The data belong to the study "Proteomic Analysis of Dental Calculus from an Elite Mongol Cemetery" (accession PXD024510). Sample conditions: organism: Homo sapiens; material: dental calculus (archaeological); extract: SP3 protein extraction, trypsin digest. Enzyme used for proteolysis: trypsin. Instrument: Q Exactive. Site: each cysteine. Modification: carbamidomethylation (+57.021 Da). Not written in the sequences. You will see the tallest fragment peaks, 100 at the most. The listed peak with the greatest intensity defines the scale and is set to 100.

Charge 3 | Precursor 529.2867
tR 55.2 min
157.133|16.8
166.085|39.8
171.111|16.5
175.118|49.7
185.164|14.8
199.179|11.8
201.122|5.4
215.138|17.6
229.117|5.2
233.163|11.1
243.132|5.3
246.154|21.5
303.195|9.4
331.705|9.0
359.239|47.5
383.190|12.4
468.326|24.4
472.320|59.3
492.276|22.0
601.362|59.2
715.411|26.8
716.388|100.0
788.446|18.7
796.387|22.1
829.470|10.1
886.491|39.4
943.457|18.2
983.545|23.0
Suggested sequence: VMKPM[Oxidation]PGLDELLAR
Reliability: 0.55
Lower-ranked matches: VM[Oxidation]KPMPGLDELLAR, 0.45
Precursor neutral mass: 1584.838 Da
Peak identities (best match): y(6) (716.388), y(4) (472.320), y(5) (601.362), y(1) (175.118), y(3) (359.239), y(8) (886.491), y(9) (983.545), y(9)^2+ (492.276), y(2) (246.154), int. EL-CO (215.138), int. GL (171.111), int. PGLD (383.190), y(7) (829.470), int. LD-CO (201.122), int. EL (243.132), int. LD (229.117)